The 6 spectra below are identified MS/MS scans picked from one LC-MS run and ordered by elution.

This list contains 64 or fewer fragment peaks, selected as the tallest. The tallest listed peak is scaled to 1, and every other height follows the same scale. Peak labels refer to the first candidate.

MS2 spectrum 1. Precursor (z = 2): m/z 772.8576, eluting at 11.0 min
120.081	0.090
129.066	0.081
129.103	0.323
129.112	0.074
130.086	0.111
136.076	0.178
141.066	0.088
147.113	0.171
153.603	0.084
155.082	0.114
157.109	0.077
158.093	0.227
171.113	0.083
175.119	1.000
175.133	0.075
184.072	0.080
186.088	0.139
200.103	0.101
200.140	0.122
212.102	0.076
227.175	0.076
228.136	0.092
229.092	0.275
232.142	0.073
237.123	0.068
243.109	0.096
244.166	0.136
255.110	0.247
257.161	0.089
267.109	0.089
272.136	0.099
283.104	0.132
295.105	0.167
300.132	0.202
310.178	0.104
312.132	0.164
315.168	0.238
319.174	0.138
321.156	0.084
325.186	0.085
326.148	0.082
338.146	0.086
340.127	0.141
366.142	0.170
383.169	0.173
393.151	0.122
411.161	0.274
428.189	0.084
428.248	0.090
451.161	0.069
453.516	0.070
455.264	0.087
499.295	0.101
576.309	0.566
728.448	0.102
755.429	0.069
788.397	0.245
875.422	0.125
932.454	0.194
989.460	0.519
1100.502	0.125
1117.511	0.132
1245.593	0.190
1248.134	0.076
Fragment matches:
m/z 175.12: y1
m/z 319.17: y3
m/z 576.31: y6
m/z 788.40: y8
m/z 875.42: y9
m/z 932.45: y10
m/z 989.46: y11
m/z 1117.51: y12
m/z 1245.59: y14
m/z 229.09: b3
m/z 300.13: b4
m/z 428.19: b6
m/z 157.11: y1-H2O
m/z 158.09: y1-NH3
m/z 1100.50: y12-NH3
m/z 283.10: b4-NH3
m/z 340.13: b5-NH3
m/z 411.16: b6-NH3
m/z 272.14: a4
m/z 129.07: int. AG
m/z 171.11: int. GL
m/z 186.09: int. NA
m/z 200.10: int. AQ
m/z 228.14: int. GLG
m/z 243.11: int. GNA
m/z 315.17: int. SGLG
m/z 129.11: Imm-R
Rank 1: GGNAGAQGGSPDSGLGSR
Estimated probability: 99%

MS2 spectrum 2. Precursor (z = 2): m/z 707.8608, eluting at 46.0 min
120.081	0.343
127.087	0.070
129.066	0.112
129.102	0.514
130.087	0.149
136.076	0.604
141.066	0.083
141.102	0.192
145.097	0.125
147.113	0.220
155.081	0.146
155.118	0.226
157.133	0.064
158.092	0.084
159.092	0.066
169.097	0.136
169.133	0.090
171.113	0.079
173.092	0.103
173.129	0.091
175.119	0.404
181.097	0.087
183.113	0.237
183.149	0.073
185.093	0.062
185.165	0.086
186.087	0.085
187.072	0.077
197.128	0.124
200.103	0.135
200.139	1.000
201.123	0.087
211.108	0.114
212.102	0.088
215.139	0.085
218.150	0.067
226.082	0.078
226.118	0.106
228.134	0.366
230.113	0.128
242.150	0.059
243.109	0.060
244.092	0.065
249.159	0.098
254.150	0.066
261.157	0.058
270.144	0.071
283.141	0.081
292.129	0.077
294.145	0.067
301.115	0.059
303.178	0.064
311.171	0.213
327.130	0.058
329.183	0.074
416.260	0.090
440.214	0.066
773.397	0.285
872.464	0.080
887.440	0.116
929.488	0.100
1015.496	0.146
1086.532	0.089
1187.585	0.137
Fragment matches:
m/z 175.12: y1
m/z 303.18: y2
m/z 416.26: y3
m/z 773.40: y6
m/z 887.44: y7
m/z 1015.50: y9
m/z 1086.53: y10
m/z 1187.59: y11
m/z 228.13: b2
m/z 329.18: b3
m/z 158.09: y1-NH3
m/z 211.11: b2-NH3
m/z 311.17: b3-H2O
m/z 440.21: b5-NH3
m/z 200.14: a2
m/z 200.10: int. AGA
m/z 212.10: int. TAG-H2O
m/z 230.11: int. TAG
m/z 243.11: int. GAN
m/z 283.14: int. ANP
Rank 1: NITAGANPMEIQR
Estimated probability: 99%

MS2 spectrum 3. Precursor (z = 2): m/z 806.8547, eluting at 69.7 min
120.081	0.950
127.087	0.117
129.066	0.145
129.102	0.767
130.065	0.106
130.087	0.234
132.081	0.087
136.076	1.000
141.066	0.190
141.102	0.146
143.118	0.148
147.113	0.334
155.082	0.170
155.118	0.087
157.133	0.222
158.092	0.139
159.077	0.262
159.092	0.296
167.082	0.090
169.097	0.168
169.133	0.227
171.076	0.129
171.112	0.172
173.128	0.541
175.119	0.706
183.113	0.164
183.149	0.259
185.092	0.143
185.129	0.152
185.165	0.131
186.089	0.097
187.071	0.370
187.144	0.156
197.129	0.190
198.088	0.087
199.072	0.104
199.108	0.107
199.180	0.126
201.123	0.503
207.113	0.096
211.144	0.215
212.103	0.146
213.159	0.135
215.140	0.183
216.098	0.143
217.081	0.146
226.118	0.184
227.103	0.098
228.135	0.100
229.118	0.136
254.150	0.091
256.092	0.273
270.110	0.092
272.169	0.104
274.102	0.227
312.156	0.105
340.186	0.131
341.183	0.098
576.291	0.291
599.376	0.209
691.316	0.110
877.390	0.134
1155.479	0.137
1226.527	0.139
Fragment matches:
m/z 175.12: y1
m/z 576.29: y4
m/z 691.32: y5
m/z 877.39: y6
m/z 1155.48: y8
m/z 1226.53: y9
m/z 187.07: b2
m/z 274.10: b3
m/z 158.09: y1-NH3
m/z 256.09: b3-H2O
m/z 159.08: a2
m/z 136.08: Imm-Y
m/z 159.09: Imm-W
Rank 1: GESLADYWDYTHR
Estimated probability: 99%

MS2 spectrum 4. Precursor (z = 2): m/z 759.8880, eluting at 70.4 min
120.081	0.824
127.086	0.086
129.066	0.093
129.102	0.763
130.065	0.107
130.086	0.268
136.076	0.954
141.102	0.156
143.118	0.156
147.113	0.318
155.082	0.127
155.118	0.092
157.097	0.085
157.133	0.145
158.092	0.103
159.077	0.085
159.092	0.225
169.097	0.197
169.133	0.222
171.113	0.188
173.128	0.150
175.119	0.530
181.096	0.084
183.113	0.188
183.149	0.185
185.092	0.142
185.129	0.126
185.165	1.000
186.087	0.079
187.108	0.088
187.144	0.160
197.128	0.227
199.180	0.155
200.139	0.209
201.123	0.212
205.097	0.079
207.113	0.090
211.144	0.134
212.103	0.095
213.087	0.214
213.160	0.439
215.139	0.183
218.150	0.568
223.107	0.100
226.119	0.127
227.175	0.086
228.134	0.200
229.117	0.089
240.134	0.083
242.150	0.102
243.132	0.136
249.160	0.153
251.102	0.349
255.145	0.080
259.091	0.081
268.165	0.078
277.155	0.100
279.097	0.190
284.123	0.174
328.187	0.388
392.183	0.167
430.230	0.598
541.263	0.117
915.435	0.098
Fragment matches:
m/z 147.11: y1
m/z 218.15: y2
m/z 430.23: y4
m/z 915.44: y8
m/z 213.16: b2
m/z 328.19: b3
m/z 129.10: y1-H2O
m/z 130.09: y1-NH3
m/z 200.14: y2-H2O
m/z 201.12: y2-NH3
m/z 541.26: y5-NH3
m/z 185.17: a2
m/z 284.12: int. PDA
m/z 392.18: int. DYL
m/z 136.08: Imm-Y
Rank 1: LVDYLEEVQPDAK
Estimated probability: 99%

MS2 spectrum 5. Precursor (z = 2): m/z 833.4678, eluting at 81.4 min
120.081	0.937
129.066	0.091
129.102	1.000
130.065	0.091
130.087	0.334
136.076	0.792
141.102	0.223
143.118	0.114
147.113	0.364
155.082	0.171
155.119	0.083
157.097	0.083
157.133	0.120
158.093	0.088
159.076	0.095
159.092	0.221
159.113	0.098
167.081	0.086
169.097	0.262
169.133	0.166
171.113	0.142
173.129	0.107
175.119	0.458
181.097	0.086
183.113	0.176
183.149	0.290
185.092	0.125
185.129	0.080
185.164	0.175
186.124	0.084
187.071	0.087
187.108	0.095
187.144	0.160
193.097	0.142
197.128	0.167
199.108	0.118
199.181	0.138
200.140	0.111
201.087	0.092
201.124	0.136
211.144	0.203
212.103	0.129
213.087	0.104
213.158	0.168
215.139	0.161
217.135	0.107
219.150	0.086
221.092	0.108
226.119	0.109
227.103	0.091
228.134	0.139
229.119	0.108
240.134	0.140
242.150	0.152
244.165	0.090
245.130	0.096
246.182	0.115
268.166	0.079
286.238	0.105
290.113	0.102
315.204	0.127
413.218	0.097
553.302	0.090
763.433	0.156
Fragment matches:
m/z 147.11: y1
m/z 246.18: y2
m/z 553.30: y5
m/z 763.43: y7
m/z 200.14: b2
m/z 129.10: y1-H2O
m/z 130.09: y1-NH3
m/z 315.20: y3-H2O
m/z 183.11: b2-NH3
m/z 240.13: b3-NH3
m/z 268.17: int. GIP
m/z 120.08: Imm-F
m/z 136.08: Imm-Y
Rank 1: KAGESIFGIPIYGSVK
Estimated probability: 90%

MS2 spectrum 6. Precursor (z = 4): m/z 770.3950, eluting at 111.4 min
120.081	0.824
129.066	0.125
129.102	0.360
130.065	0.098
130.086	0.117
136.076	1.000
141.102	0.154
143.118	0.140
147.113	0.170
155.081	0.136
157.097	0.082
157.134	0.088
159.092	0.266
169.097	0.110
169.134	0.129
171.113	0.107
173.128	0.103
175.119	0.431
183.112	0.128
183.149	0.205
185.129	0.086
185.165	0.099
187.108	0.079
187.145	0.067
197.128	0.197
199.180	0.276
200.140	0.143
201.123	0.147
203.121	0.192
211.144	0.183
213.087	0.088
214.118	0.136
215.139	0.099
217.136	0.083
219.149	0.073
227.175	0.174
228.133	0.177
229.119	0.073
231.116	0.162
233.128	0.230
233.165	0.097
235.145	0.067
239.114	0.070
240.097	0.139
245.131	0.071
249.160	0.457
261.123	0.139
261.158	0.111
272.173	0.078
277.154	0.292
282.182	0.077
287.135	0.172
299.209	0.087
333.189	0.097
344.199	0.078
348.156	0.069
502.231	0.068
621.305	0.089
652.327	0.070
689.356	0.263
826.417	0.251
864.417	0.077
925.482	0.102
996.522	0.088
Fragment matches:
m/z 175.12: y1
m/z 333.19: y3
m/z 689.36: y7
m/z 826.42: y8
m/z 925.48: y9
m/z 996.52: y10
m/z 277.15: b2
m/z 249.16: a2
m/z 214.12: int. VGG
m/z 228.13: int. GGL
m/z 348.16: int. PYS
m/z 120.08: Imm-F
m/z 136.08: Imm-Y
Rank 1: IYVGGLPYSATEQQLSDLFAVHGAVESAR
Estimated probability: 90%

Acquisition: Recorded for this sample: organism: wastewater treatment plant microbial community; extract: total protein, tryptic peptides. For digestion, trypsin was used. How were the spectra acquired? On Q Exactive Plus, using HCD.